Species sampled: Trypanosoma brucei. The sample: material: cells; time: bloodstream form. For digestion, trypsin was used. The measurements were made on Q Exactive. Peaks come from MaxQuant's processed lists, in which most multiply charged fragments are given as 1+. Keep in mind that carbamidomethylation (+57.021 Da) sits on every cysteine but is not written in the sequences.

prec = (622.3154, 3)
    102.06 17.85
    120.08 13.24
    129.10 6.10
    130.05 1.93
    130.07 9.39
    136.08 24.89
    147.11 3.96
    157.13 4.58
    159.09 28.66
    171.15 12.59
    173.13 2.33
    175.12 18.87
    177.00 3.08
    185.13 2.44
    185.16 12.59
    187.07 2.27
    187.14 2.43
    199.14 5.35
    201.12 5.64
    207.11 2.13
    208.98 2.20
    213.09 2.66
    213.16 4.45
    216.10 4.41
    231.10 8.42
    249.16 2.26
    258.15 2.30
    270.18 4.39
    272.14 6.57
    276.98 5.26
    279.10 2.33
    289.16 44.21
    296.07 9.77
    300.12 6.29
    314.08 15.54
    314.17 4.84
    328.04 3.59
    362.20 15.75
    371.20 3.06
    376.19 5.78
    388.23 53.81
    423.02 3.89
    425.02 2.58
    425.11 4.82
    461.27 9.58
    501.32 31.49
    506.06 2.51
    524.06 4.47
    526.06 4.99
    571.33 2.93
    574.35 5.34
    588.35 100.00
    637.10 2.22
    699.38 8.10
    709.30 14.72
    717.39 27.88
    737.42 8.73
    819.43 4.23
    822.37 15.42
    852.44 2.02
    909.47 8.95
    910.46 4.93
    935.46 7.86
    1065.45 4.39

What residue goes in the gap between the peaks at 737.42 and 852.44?
Observed 115.02, residue mass 115.03, matched to aspartate (D).

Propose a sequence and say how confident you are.
VVALEEEWGDYLVSQK [99%]

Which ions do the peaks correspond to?
102.06: E immonium, 129.10: y1-H2O, 136.08: Y immonium, 147.11: y1, 159.09: W immonium, 171.15: a2, 199.14: b2, 258.15: y2-NH3, 270.18: b3, 362.20: y3, 461.27: y4, 574.35: y5, 737.42: y6, 852.44: y7, 909.47: y8